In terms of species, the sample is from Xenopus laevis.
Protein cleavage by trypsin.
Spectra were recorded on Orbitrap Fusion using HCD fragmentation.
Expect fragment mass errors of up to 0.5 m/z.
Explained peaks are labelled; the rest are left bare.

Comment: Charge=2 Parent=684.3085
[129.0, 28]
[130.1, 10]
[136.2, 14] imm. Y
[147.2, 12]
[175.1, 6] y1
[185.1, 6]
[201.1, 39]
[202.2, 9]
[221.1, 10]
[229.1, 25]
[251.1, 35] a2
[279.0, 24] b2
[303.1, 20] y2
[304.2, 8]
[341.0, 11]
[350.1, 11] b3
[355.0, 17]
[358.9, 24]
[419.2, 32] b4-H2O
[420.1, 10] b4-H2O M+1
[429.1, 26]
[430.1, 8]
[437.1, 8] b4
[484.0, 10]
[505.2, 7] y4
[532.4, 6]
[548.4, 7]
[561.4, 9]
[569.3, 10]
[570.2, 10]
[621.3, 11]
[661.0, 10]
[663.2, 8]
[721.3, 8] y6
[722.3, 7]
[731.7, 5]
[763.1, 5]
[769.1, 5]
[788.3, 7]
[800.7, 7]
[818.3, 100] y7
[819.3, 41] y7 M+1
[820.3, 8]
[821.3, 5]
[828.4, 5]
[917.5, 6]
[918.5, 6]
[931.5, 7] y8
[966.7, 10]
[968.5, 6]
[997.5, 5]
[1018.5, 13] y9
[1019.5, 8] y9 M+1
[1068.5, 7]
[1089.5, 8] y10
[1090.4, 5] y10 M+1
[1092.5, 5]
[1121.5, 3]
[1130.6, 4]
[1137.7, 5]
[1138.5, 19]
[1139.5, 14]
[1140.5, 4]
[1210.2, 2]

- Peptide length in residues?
  12 amino acid residues.

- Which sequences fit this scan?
  * DYASLPSESDQR: 99%

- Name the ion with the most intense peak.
  The m/z 818.3 peak is y7, meaning the last 7 residues (PSESDQR), charge 1+.